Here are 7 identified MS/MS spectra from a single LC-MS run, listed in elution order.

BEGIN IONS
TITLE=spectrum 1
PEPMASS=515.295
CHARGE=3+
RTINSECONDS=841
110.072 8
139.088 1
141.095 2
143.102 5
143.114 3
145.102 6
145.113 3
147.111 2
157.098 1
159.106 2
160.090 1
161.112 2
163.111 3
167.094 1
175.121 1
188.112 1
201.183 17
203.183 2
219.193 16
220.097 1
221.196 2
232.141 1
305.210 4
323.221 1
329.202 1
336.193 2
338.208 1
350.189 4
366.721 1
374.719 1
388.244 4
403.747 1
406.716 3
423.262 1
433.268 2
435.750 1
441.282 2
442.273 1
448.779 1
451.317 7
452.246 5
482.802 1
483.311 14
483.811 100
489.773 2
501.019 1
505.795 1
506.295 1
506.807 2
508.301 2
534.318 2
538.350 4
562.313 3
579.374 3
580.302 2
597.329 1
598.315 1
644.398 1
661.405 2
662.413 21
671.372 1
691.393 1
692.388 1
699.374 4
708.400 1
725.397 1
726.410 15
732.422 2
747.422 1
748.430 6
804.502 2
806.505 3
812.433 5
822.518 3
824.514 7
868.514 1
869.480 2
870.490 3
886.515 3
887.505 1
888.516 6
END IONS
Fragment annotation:
110.072 immonium H
305.210 cleaved tag
329.202 y3-H2O++
338.208 y3++
350.189 b3++
366.721 y4++
423.262 y5++
433.268 b1
451.317 y1
534.318 a2
538.350 y2
562.313 b2
671.372 a3
699.374 b3
732.422 y4
869.480 b5
Match: [+304.2054]-QEHIGHSK[+304.2054]
How sure: 90%

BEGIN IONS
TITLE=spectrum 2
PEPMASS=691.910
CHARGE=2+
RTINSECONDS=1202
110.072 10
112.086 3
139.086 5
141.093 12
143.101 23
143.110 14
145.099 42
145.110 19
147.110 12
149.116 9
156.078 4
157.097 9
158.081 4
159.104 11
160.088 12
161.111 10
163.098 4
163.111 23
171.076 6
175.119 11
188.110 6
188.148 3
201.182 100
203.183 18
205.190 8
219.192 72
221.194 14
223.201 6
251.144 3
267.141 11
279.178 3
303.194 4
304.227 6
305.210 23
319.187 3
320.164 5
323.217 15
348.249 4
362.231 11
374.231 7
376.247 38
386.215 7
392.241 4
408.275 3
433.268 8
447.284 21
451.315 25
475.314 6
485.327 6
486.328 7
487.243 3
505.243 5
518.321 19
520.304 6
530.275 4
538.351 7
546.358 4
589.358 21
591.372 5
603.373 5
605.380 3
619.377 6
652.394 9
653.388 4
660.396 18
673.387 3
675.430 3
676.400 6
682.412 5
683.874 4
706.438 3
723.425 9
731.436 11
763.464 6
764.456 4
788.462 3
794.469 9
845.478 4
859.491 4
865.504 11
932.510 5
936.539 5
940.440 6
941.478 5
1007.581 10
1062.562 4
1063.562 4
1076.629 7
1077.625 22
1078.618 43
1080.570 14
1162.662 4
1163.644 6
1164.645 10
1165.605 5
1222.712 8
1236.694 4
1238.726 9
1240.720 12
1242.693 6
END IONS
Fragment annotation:
305.210 cleaved tag
348.249 a1
376.247 b1
447.284 b2
451.315 y1
518.321 b3
538.351 y2
589.358 b4
652.394 y4
660.396 b5
723.425 y5
731.436 b6
788.462 b7
794.469 y6
845.478 b8
865.504 y7
932.510 b9
936.539 y8
1007.581 y9
Match: [+304.2054]-AAAAAAGGSK[+304.2054]
How sure: 99%

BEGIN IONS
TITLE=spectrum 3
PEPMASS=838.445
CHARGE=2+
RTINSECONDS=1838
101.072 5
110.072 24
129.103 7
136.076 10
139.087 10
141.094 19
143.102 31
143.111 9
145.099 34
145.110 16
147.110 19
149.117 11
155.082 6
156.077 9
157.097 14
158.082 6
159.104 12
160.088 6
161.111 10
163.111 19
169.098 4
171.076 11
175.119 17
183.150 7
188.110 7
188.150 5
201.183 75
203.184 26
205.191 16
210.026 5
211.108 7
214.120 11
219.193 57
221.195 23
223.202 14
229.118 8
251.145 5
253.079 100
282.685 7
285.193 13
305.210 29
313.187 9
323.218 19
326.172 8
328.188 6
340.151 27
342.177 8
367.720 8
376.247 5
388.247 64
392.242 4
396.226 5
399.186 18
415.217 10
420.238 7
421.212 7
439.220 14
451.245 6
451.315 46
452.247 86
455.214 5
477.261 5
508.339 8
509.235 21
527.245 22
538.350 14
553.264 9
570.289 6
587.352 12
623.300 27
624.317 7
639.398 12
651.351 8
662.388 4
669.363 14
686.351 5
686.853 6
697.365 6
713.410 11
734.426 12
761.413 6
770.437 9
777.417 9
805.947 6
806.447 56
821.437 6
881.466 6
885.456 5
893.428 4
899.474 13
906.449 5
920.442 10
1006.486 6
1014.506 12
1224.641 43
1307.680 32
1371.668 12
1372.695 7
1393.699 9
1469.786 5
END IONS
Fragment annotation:
305.210 cleaved tag
451.315 y1
452.247 b1
538.350 y2
639.398 y3
662.388 b3
713.410 b4-CH4SO
770.437 y4
777.417 b4
806.447 parent-CH4SO++
881.466 y5-H2O
899.474 y5
906.449 b5
1014.506 y6
1224.641 y8
Match: [+304.2054]-M[+15.9949]PIDEMTSK[+304.2054]
How sure: 99%

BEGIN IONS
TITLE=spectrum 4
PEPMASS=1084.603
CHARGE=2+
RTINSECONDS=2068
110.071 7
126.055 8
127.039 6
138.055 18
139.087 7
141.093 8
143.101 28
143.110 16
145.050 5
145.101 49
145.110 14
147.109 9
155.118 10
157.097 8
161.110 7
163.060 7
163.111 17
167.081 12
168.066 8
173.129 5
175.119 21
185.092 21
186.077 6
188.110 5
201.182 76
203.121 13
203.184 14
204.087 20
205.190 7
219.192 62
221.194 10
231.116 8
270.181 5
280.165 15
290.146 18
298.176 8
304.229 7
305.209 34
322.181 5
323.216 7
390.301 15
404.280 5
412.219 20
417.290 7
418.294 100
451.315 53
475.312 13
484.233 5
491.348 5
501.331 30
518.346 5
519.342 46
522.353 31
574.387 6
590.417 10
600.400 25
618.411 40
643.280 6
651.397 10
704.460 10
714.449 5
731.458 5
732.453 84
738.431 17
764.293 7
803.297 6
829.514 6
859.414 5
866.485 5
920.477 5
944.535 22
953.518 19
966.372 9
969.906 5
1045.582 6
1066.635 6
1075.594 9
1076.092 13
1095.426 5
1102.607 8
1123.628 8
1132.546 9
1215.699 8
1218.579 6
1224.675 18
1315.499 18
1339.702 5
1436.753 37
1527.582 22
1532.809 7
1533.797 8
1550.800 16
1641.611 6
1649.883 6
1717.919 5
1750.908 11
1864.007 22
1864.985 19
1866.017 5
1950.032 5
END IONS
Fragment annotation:
390.301 a1
412.219 TVNP internal
418.294 b1
451.315 y1
491.348 a2
501.331 b2-H2O
519.342 b2
522.353 y2
590.417 a3
600.400 b3-H2O
618.411 b3
651.397 y3
704.460 a4
714.449 b4-H2O
732.453 b4
738.431 y4
829.514 b5
866.485 y5
944.535 b6
953.518 y6
1045.582 b7
1075.594 parent-H2O++
1076.092 parent-NH3++
1102.607 b8
1123.628 y8
1215.699 b9
1224.675 y9
1339.702 y10
1436.753 y11
1532.809 y12-H2O
1533.797 y12-NH3
1550.800 y12
1649.883 y13
1717.919 b14
1750.908 y14
Match: [+304.2054]-LTVNPDTGLSQSEAK[+304.2054]
How sure: 99%

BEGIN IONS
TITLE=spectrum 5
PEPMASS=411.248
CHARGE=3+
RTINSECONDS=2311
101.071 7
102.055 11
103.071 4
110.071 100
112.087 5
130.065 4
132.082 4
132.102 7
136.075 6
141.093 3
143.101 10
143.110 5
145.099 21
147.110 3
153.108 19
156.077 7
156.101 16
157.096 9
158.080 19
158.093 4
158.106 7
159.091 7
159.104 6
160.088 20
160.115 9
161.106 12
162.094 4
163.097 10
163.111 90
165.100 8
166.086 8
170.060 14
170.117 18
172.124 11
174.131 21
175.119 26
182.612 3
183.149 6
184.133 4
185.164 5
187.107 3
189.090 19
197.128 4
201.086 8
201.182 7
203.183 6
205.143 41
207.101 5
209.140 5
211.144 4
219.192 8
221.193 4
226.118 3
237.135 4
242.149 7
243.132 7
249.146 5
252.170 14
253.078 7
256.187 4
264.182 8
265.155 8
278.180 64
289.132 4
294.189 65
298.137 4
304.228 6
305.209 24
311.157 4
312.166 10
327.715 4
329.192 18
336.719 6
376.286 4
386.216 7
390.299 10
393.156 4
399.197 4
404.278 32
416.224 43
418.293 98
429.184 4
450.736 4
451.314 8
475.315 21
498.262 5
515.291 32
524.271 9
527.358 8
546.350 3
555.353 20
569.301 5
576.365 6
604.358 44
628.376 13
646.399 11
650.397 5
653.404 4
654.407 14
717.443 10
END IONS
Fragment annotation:
102.055 immonium E
112.087 immonium R-NH3
158.093 y1-NH3
165.100 y3++
175.119 y1
249.146 y5-H2O++
305.209 cleaved tag
312.166 y3-NH3
329.192 y3
376.286 a1
399.197 y4-NH3
404.278 b1
416.224 y4
475.315 b2
498.262 y5-NH3
515.291 y5
576.365 a3
604.358 b3
628.376 y6
717.443 b4
Match: [+304.2054]-VAELVSPGR
How sure: 99%

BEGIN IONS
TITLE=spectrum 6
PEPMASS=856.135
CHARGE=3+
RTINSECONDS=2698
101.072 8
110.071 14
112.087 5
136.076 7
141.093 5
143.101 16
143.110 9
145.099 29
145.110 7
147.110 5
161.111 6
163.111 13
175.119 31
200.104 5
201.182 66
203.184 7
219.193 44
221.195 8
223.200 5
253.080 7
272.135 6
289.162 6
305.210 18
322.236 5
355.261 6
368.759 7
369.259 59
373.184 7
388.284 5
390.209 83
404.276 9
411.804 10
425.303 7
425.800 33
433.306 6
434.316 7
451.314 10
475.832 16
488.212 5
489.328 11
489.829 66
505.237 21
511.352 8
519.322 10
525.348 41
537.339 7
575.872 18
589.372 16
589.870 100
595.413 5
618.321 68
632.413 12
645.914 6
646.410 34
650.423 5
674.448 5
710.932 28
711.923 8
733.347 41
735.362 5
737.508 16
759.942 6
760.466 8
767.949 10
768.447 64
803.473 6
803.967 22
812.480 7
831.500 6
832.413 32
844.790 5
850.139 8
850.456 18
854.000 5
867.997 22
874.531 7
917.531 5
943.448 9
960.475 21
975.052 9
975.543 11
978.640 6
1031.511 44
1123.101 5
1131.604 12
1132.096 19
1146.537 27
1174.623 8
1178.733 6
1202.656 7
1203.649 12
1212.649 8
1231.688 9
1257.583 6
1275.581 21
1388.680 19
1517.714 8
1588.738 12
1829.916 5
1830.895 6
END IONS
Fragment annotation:
101.072 immonium Q
112.087 immonium R-NH3
175.119 y1
200.104 QA internal
272.135 y2-NH3
289.162 y2
305.210 cleaved tag
369.259 b1++
373.184 y3-NH3
390.209 y3
425.800 b2++
488.212 y4-NH3
489.829 b3++
505.237 y4
525.348 b4++
589.870 b5++
618.321 y5
646.410 b6++
710.932 b7++
733.347 y6
737.508 b1
759.942 b8-NH3++
768.447 b8++
803.967 b9++
832.413 y7
850.139 parent-H2O+++
850.456 parent-NH3+++
867.997 b10++
917.531 b11++
943.448 y8-NH3
960.475 y8
975.052 b12++
1031.511 y9
1146.537 y10
1178.733 b5
1257.583 y11-H2O
1275.581 y11
1388.680 y12
1517.714 y13
1588.738 y14
Match: [+304.2054]-K[+304.2054]LQAELEDAQVDIDTNR
How sure: 99%

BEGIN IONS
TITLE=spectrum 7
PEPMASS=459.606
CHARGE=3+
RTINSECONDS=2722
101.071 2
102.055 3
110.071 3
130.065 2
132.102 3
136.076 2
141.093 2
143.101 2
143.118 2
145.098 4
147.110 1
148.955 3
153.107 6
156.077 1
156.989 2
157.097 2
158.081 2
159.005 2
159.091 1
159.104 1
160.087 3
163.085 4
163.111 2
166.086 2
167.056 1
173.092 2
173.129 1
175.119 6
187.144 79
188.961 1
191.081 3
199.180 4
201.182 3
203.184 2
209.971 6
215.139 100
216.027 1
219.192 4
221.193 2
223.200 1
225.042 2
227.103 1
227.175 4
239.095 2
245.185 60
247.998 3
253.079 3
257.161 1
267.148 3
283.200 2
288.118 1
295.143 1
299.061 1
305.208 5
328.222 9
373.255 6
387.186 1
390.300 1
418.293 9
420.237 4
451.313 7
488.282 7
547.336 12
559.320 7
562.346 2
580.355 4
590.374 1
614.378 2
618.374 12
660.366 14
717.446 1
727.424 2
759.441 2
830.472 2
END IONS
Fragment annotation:
102.055 immonium E
175.119 y1
257.161 y2-NH3
373.255 y3
390.300 a1
418.293 b1
488.282 y4
547.336 b2
559.320 y5
590.374 a3
618.374 b3
660.366 y6
717.446 b4
759.441 y7
830.472 y8
Match: [+304.2054]-IEAVTADVVR
How sure: 99%

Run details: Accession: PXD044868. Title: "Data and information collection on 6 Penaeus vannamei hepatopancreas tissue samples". Sample source (organism): Penaeus vannamei. Sample conditions: material: hepatopancreas; treatment: white spot syndrome virus infection; time: 12 h post infection. Peptides were generated by digestion with trypsin. Instrument | Q Exactive HF.